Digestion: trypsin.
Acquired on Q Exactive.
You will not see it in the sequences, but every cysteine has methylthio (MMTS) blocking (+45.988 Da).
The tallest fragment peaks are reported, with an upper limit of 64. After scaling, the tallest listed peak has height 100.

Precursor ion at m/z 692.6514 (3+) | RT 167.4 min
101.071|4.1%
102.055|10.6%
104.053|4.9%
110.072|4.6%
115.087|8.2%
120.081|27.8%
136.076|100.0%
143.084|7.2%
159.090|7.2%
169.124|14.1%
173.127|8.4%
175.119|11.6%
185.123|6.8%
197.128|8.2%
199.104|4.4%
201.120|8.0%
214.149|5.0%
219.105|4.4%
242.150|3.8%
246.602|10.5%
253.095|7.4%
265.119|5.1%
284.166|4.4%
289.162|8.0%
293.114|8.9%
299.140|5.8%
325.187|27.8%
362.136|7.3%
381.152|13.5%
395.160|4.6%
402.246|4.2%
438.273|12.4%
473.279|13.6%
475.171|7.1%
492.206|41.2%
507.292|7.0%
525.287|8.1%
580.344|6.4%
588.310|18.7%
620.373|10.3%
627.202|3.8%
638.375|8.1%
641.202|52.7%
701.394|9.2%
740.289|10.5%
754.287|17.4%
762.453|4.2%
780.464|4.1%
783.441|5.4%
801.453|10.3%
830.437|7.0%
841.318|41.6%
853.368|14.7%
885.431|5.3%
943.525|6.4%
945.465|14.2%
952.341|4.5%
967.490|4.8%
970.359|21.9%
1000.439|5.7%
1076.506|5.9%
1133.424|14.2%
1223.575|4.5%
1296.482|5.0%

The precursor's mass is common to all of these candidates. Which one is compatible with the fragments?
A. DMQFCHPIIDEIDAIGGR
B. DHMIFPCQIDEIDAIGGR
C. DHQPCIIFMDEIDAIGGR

(C)

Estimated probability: 99%
What each peak is: 175.119 y1, 289.162 y3, 402.246 y4, 473.279 y5, 588.310 y6, 701.394 y7, 830.437 y8, 945.465 y9, 1076.506 y10, 1223.575 y11, 253.095 b2, 381.152 b3, 627.202 b5, 740.289 b6, 853.368 b7, 1000.439 b8, 362.136 b6-NH3++, 492.206 b8-NH3++, 242.150 int(AIG), 101.071 Q immonium, 102.055 E immonium, 104.053 M immonium, 110.072 H immonium, 120.081 F immonium